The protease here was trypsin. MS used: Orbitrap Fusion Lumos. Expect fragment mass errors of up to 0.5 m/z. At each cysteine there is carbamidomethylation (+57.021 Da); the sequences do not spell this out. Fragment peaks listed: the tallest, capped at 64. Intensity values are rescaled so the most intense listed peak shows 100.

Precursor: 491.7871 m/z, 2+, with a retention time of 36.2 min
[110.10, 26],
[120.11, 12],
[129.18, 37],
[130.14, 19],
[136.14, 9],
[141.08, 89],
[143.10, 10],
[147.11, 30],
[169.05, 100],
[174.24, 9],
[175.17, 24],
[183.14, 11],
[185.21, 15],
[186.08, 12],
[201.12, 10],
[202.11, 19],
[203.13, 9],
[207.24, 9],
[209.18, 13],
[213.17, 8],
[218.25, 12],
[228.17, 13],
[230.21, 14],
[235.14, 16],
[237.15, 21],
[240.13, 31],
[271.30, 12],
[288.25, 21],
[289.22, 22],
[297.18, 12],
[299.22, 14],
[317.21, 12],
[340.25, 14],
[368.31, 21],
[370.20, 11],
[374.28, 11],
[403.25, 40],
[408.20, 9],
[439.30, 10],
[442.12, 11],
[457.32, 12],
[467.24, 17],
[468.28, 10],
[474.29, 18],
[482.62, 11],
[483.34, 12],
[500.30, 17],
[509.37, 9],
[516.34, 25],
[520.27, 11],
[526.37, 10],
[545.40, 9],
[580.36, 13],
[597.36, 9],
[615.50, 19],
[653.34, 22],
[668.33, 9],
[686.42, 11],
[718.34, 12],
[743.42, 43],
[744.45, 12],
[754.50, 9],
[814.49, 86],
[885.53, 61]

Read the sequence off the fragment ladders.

A neutral mass of 981.560 Da follows from the precursor at m/z 491.7871 with charge 2+.

y-ion ladder, read starting at the C-terminus, from H2O plus a proton (19.018):
y1 147.11: +128.09 = K/Q
y2 218.25: +71.14 = A
y3 289.22: +70.97 = A
y4 403.25: +114.03 = N
y5 516.34: +113.09 = L/I
y6 615.50: +99.16 = V
y7 686.42: +70.92 = A
y8 743.42: +57.00 = G
y9 814.49: +71.07 = A
y10 885.53: +71.04 = A
The whole peptide (MH+) lies 97.04 above the last y ion, matching P

b series, reading in from the N-terminus, initial value a proton (1.007):
b2 169.05: +168.04 = a gap that fits A + P (order open)
b3 240.13: +71.08 = A
b4 297.18: +57.05 = G
b6 467.24: +170.06 = a gap that fits A + V, or G + L/I (order open)
b7 580.36: +113.12 = L/I

The spectrum matches PAAGAVINAAK, whose calculated mass is 981.561 Da. Note that the steps do not separate L from I or K from Q.

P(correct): 0.99
Marked peaks: 147.11: y1; 218.25: y2; 289.22: y3; 403.25: y4; 516.34: y5; 615.50: y6; 686.42: y7; 743.42: y8; 814.49: y9; 885.53: y10; 169.05: b2; 240.13: b3; 297.18: b4; 467.24: b6; 580.36: b7; 129.18: y1-H2O; 201.12: y2-NH3; 141.08: a2; 744.45: y8+i